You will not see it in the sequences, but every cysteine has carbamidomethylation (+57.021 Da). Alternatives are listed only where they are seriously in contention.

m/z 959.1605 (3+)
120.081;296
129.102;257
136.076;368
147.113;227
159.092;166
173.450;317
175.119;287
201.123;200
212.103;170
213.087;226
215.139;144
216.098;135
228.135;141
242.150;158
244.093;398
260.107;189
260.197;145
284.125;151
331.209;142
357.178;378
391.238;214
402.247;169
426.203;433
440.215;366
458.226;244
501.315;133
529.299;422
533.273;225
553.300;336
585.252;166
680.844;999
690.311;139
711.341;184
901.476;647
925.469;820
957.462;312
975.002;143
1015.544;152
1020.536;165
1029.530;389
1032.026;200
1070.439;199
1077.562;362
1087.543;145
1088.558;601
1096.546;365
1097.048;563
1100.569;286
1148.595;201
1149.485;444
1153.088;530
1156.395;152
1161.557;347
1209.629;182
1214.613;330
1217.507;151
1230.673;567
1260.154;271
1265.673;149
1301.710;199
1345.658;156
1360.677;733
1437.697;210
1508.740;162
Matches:
* NELTIIENVPEDDKPHSDELVSIIR (prob. 0.90)
Chemical formula: C124H203N33O45 | Error: -0.5 ppm | Explained intensity: 31% | Observed mass: 2874.460 Da
Fragment matches: y1 (175.12), a2 (216.10), b2 (244.09), b3 (357.18), b4-H2O (440.22), b4 (458.23), b5-H2O (553.30), int(PEDDK) (585.25), y16++ (925.47), b17-H2O++ (957.46), y17++ (975.00), y18++ (1032.03), y19-H2O++ (1087.54), y19++ (1096.55), y19++ isotope (1097.05), y20++ (1153.09), y21++ (1209.63), y22++ (1260.15)

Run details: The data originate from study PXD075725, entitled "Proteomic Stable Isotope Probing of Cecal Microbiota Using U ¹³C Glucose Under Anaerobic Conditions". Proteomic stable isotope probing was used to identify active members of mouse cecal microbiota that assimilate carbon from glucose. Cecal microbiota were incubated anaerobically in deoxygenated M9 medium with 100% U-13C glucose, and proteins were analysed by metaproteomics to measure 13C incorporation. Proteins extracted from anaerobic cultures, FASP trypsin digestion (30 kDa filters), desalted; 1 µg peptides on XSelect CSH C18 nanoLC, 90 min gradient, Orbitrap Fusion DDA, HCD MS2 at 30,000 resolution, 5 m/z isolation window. Digestion protease: trypsin. Instrument used: Orbitrap Fusion Lumos. Fragmentation used: HCD.